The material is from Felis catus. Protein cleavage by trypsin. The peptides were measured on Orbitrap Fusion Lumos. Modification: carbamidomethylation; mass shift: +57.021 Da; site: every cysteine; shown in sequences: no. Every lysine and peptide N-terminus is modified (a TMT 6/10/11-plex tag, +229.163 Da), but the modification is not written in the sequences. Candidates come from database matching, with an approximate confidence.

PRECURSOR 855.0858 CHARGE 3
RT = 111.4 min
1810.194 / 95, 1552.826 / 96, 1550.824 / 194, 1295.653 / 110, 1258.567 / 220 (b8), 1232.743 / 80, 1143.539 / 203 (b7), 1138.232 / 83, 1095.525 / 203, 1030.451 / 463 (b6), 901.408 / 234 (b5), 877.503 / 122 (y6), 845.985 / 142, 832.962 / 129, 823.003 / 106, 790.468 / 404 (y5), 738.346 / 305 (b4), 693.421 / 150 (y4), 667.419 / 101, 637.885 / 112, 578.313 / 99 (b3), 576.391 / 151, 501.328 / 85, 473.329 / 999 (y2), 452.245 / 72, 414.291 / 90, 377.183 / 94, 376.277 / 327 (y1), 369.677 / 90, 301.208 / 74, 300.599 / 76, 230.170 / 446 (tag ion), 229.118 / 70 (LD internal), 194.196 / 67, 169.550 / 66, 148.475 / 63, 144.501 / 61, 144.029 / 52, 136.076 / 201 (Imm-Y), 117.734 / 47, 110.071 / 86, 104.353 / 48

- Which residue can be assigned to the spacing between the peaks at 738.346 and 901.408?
  Spacing 163.062 -> tyrosine (Y), residue mass 163.063.

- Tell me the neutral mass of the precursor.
  Neutral mass: 2562.236 Da; formula: (m/z − 1.00728) × 3.

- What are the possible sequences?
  {"GQYCYELDEEAVSPGYPK": 0.99}

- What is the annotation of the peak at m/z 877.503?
  That's y6 at m/z 877.503, in other words the last 6 residues (SPGYPK), charge 1+.

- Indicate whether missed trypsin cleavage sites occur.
  It has none.

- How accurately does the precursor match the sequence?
  The error is +0.1 ppm relative to the theoretical m/z of 855.0857.

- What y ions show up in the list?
  y1, y2, y4, y5 and y6.